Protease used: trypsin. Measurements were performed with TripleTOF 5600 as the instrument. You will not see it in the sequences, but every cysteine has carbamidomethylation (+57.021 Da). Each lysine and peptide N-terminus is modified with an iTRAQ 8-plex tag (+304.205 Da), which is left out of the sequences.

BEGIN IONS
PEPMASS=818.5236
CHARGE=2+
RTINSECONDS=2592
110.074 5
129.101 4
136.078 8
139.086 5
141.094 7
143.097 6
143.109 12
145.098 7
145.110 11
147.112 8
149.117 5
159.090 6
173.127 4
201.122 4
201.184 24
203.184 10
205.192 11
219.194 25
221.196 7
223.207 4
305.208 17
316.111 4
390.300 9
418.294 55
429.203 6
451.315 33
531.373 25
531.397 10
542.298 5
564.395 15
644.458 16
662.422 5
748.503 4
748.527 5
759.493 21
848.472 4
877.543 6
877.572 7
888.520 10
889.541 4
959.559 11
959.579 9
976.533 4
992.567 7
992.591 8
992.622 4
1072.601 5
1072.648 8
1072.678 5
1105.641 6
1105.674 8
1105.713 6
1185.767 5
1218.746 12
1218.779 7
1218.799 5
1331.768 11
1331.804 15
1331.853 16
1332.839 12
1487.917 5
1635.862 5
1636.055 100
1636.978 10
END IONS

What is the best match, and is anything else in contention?
1. LLIDEAILK - 0.99

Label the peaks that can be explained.
  451.315 y1
  564.395 y2
  748.527 y4
  877.572 y5
  992.591 y6
  1105.674 y7
  1218.746 y8
  418.294 b1
  531.373 b2
  644.458 b3
  759.493 b4
  888.520 b5
  959.579 b6
  1072.648 b7
  390.300 a1
  316.111 int(DEA)
  305.208 whole tag

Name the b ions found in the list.
b1, b2, b3, b4, b5, b6 and b7.

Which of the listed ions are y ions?
y1, y2, y4, y5, y6, y7 and y8.